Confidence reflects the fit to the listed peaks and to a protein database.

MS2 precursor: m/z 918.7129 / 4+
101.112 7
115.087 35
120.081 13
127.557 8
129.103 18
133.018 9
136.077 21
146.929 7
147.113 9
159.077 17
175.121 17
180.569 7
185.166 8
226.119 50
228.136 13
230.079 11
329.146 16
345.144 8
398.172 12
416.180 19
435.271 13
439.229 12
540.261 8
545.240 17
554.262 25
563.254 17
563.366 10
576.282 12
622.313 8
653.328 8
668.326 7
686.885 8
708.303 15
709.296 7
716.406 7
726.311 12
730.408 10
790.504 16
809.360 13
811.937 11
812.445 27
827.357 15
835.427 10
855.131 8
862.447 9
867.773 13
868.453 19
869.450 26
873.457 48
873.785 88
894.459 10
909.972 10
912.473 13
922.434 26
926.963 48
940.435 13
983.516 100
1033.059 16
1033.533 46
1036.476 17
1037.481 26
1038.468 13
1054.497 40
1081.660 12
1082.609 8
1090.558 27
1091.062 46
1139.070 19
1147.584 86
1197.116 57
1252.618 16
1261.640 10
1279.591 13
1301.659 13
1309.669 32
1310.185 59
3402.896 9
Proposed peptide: no reliable match
Measured neutral mass: 3670.822 Da

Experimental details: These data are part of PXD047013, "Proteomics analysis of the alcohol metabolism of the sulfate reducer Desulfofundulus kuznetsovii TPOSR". Sampled organism(s): Desulfofundulus sp. TPOSR. Recorded for this sample: strain: TPOSR (DSM 110707); genome: GCF_011393055.1; material: cells; treatment: lactate (20 mM) as electron donor; time: mid-exponential phase. The proteins were cleaved with trypsin. The peptide ions were fragmented by HCD; the mass spectrometer was Orbitrap Exploris 480.